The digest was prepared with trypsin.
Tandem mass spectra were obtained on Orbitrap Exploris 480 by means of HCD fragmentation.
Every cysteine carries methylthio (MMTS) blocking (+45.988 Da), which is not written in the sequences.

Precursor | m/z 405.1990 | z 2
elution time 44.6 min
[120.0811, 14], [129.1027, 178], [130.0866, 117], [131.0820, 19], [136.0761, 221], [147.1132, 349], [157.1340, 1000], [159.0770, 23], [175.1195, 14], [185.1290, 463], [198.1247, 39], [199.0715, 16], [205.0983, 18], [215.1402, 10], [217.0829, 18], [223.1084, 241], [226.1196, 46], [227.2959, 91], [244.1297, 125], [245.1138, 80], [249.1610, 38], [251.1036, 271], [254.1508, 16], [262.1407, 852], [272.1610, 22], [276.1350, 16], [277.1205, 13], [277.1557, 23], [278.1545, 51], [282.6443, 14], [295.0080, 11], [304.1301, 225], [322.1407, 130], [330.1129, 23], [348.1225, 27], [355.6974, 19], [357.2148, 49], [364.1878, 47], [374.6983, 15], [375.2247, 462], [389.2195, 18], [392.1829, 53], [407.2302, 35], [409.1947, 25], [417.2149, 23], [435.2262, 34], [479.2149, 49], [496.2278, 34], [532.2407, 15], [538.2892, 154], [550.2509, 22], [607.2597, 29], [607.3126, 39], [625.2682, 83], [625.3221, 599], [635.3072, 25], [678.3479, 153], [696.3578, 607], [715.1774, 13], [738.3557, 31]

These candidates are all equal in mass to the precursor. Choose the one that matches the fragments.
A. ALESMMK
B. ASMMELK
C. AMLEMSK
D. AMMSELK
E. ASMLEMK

Final answer: A, ALESMMK. Number of matched b and y ions: 8 for A, 3 for B, 3 for C, 3 for D and 5 for E.

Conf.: 99%
Fragment matches:
a2 157.13
b2 185.13
y1 147.11
y5-H2O++ 304.13
y1-H2O 129.10
y1-NH3 130.09
y5 625.27
y2 278.15
y4 496.23
y6 738.36
y5-H2O 607.26
ESM internal 348.12
y3 409.19
ESM-H2O internal 330.11
b5 532.24